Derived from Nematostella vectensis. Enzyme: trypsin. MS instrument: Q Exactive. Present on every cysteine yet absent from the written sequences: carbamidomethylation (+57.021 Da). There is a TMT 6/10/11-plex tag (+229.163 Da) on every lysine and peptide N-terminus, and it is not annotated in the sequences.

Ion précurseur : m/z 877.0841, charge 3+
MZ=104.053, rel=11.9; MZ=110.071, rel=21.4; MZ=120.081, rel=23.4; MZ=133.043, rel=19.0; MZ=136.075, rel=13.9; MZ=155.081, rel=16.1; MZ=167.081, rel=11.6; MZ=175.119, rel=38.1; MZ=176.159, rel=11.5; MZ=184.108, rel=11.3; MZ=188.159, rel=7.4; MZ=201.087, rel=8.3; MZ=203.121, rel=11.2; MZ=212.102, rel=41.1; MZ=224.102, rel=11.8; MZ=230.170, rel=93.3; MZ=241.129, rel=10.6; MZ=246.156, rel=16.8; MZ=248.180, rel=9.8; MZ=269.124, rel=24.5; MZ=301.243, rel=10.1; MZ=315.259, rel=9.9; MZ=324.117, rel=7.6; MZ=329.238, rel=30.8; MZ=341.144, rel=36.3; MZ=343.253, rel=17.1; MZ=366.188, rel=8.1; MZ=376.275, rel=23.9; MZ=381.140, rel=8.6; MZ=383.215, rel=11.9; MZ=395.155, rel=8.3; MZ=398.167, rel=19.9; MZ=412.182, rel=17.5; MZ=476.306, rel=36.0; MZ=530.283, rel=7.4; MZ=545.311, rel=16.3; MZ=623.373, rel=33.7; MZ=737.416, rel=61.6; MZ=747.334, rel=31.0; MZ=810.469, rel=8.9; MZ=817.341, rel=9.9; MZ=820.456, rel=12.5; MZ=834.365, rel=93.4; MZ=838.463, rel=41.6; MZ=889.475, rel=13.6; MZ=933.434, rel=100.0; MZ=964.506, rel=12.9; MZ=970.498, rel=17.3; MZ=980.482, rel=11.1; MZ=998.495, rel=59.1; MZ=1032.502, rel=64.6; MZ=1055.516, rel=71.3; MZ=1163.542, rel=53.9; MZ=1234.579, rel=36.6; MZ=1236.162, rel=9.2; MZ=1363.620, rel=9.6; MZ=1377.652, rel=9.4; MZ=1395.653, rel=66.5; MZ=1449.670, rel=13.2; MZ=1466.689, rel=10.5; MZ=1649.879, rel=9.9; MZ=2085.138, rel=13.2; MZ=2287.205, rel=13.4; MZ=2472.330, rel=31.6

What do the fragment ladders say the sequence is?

Precursor m/z = 877.0841, charge = 3+, neutral mass = 2628.230 Da.

y series (read from the C-terminus; start 19.018, water plus a proton):
y1 175.119: +156.101 = R
y2 246.156: +71.037 = A
y3 383.215: +137.059 = H
y4 530.283: +147.068 = F
y6 747.334: +217.051 = tentatively C(+57.02) + G, order unknown
y7 834.365: +87.031 = S
y8 933.434: +99.069 = V
y9 1032.502: +99.068 = V
y10 1163.542: +131.040 = M
y11 1234.579: +71.037 = A
y12 1363.620: +129.041 = E
Last y ion to whole peptide (MH+): 1265.62 = a gap of unknown composition

Beginning at a proton (1.007), read the b ions from the N-terminus:
b1 329.238: +328.231 = V with the terminal +229.16
b2 476.306: +147.068 = F
b3 623.373: +147.067 = F
b4 737.416: +114.043 = N
b5 838.463: +101.047 = T
b6 998.495: +160.032 = C(+57.02)
b7 1055.516: +57.021 = G
b? 1395.653: +340.137 = a gap of unknown composition
b? 1466.689: +71.036 = A

b 1055.516 plus y 1363.620 differs from the neutral mass plus two protons by 211.11 = tentatively N + P, order unknown

From these steps alone: VFFNTCG[gap 211.11]EAMVVS[gap 217.051]FHAR.

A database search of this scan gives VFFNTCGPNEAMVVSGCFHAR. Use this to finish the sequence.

Gap 211.11 -> PN (211.096)
Gap 217.051 -> GC(cam) (217.052)
Calculated mass 2628.224 Da; observed 2628.230 Da.

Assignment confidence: near certain
Peak assignments:
104.053  imm(M)
110.071  imm(H)
120.081  imm(F)
133.043  imm(C(cam))
155.081  int GP
175.119  y1
184.108  int PN-28
201.087  int EA
212.102  int PN
230.170  intact tag
246.156  y2
269.124  int GPN
301.243  a1
329.238  b1
341.144  int PNE
366.188  y3-17
383.215  y3
398.167  int GPNE
412.182  int PNEA
476.306  b2
530.283  y4
623.373  b3
737.416  b4
747.334  y6
810.469  a5
817.341  y7-17
820.456  b5-18
834.365  y7
838.463  b5
933.434  y8
970.498  a6
980.482  b6-18
998.495  b6
1032.502  y9
1055.516  b7
1163.542  y10
1234.579  y11
1363.620  y12
1377.652  b10-18
1395.653  b10
1449.670  b11-17
1466.689  b11